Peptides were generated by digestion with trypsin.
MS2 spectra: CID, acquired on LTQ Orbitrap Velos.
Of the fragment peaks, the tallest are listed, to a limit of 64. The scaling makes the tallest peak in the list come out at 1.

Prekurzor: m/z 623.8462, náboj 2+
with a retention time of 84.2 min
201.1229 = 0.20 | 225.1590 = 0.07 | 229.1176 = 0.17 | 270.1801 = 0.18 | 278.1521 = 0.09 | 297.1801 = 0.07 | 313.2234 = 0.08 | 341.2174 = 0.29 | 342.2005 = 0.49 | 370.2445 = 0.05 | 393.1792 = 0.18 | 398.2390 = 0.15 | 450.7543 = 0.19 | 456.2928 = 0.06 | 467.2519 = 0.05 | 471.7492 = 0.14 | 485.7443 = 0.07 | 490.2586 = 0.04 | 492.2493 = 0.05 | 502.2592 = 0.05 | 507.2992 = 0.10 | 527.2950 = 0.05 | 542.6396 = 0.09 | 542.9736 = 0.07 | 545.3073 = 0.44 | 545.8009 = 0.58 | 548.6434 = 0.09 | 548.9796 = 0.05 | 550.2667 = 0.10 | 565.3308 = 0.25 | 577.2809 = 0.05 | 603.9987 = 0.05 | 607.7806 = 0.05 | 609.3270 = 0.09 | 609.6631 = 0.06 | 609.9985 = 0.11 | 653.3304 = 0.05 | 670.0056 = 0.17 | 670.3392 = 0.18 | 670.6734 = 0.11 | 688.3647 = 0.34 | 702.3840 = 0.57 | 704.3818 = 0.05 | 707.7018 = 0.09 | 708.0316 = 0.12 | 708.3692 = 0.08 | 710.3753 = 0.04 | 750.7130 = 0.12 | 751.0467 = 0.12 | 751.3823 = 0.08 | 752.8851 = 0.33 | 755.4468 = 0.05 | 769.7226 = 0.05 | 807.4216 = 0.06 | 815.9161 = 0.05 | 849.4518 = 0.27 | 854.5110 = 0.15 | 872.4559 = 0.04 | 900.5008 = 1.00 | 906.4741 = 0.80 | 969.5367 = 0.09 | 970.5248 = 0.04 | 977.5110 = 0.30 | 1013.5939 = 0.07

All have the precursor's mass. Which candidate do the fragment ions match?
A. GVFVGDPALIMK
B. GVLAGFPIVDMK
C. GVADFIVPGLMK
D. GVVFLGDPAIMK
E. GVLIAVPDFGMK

B

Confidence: confident
Ion assignments: b3+ 270.1801, y2+ 278.1521, a4+ 313.2234, b4+ 341.2174, a5+ 370.2445, y3+ 393.1792, b5+ 398.2390, y4+ 492.2493, b6-H2O+ 527.2950, b6+ 545.3073, y10++ 545.8009, y6+ 702.3840, b8+ 755.4468, y7+ 849.4518, b9+ 854.5110, y8+ 906.4741, b10+ 969.5367, y9+ 977.5110